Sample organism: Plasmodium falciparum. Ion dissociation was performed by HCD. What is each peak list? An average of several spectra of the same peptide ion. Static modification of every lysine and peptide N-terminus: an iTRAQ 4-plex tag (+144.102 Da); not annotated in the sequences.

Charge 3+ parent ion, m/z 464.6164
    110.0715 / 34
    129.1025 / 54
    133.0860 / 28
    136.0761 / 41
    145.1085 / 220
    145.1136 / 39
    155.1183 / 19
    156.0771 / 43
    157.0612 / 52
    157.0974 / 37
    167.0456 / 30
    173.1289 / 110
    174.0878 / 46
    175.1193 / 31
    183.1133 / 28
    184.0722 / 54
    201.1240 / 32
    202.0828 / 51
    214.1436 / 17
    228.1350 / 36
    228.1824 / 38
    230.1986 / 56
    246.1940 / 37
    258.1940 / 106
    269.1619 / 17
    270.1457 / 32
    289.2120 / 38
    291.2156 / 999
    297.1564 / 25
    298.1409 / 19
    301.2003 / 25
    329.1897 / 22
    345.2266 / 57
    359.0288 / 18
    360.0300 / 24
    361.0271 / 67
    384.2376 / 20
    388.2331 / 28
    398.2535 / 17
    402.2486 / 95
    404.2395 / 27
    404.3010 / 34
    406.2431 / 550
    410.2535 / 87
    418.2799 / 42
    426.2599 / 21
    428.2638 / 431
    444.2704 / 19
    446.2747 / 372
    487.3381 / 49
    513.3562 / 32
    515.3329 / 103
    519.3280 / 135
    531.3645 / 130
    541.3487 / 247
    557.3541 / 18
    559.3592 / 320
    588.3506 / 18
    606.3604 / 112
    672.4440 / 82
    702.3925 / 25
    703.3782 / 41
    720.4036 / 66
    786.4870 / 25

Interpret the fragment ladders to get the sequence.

In neutral form, the 3+ precursor at m/z 464.6164 has a mass of 1390.827 Da.

y series, read from the C-terminus, beginning at water plus a proton (19.018):
y1 291.2156: +272.1978 = K(+144.10)
y2 406.2431: +115.0275 = D
y3 519.3280: +113.0849 = L/I
y4 606.3604: +87.0324 = S
y5 720.4036: +114.0432 = N
Taking the last y ion from MH+ leaves 671.43 = residues not identified by this step

Start at 1.007 (a proton) and follow the b series from the N-terminus:
b1 258.1940: +257.1867 = L/I with the terminal +144.10
b2 345.2266: +87.0326 = S
b3 446.2747: +101.0481 = T
b4 559.3592: +113.0845 = L/I
b5 672.4440: +113.0848 = L/I
b6 786.4870: +114.0430 = N

Matched to ISTLINSLDK, 1390.828 Da calc. These steps cannot tell L from I.

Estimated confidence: high
Matched peaks: 291.22 (y1) | 406.24 (y2) | 428.26 (b3-H2O) | 446.27 (b3) | 559.36 (b4) | 541.35 (b4-H2O) | 145.11 (cleaved tag) | 519.33 (y3) | 531.36 (a4) | 606.36 (y4) | 173.13 (int(SL-CO)) | 258.19 (b1) | 672.44 (b5) | 720.40 (y5) | 345.23 (b2) | 230.20 (a1) | 184.07 (int(NS-H2O)) | 202.08 (int(NS)) | 174.09 (int(NS-CO)) | 418.28 (a3) | 703.38 (y5-NH3) | 228.14 (int(IN)) | 201.12 (int(SL)) | 388.23 (y2-H2O) | 183.11 (int(SL-H2O)) | 786.49 (b6) | 702.39 (y5-H2O) | 588.35 (y4-H2O)